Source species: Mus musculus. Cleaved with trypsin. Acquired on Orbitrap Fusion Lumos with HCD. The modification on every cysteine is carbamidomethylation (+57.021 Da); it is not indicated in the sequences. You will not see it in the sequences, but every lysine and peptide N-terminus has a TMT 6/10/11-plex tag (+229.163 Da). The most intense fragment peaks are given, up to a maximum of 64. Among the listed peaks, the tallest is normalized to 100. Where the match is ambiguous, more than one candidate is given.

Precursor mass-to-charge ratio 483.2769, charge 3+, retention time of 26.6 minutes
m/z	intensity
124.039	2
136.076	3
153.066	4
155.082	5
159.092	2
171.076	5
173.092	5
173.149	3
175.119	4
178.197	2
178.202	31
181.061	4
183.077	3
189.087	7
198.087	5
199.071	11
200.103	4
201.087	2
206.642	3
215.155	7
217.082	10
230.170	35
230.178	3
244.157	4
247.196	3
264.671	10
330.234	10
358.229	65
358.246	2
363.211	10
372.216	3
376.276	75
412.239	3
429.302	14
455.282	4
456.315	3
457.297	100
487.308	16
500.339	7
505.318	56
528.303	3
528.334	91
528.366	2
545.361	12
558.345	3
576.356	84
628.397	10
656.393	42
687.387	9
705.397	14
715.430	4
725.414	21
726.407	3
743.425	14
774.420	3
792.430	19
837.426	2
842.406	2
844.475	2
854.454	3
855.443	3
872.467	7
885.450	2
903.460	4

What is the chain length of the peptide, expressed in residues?
It has 9 residues.

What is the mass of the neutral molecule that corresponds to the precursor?
From (m/z − 1.00728) × 3 we get 1446.809 Da.

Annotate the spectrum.
376.276 y1; 505.318 y2; 576.356 y3; 705.397 y4; 792.430 y5; 358.229 b1; 457.297 b2; 528.334 b3; 656.393 b4; 743.425 b5; 872.467 b6; 487.308 y2-H2O; 244.157 y2-H2O^2; 558.345 y3-H2O; 687.387 y4-H2O; 774.420 y5-H2O; 903.460 y6-NH3; 725.414 b5-H2O; 854.454 b6-H2O; 855.443 b6-NH3; 330.234 a1; 429.302 a2; 500.339 a3; 628.397 a4; 715.430 a5; 844.475 a6; 173.092 int EA-CO; 183.077 int EA-H2O; 189.087 int SE-CO; 199.071 int SE-H2O; 200.103 int AQ; 201.087 int EA; 217.082 int SE; 230.170 cleaved tag

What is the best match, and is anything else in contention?
  QVAQSEAEK	99%

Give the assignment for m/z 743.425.
The peak at m/z 743.425 is assigned to b5, which represents the first 5 residues (QVAQS), charge 1+.

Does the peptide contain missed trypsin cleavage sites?
None were missed.